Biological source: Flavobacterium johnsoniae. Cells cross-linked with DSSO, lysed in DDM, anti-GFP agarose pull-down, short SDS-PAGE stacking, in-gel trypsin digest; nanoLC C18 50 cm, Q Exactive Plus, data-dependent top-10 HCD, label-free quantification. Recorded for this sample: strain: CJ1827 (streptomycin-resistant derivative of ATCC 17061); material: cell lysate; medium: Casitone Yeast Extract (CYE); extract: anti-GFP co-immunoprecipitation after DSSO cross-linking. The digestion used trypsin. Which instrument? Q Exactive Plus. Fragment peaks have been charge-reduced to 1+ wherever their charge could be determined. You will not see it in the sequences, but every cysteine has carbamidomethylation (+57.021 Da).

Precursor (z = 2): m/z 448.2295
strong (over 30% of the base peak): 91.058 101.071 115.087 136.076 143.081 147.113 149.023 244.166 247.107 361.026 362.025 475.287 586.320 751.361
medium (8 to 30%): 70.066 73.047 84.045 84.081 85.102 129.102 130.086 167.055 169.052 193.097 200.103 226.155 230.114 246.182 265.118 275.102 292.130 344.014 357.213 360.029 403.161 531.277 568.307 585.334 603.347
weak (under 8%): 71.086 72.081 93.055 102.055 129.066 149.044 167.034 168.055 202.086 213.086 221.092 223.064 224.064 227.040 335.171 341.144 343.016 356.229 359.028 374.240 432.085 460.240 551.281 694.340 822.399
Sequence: EYQTQVK (0.99)
Modified residues: none; Chemical formula: C39H62N10O14; Theoretical neutral mass: 894.4447 Da; Backbone bonds with an ion: 5 of 6; Protein's organism: Flavobacterium johnsoniae; Measured neutral mass: 894.444 Da
Ion assignments:
- immonium V, 72.081
- immonium E-18, 84.045
- immonium K-17, 84.081
- immonium Q, 101.071
- a1, 102.055
- y1-18, 129.102
- y1-17, 130.086
- immonium Y, 136.076
- y1, 147.113
- y2, 246.182
- a2, 265.118
- b2-18, 275.102
- y3-18, 356.229
- y3-17, 357.213
- y3, 374.240
- b3-18, 403.161
- y4, 475.287
- y5-18, 585.334
- y5-17, 586.320
- y5, 603.347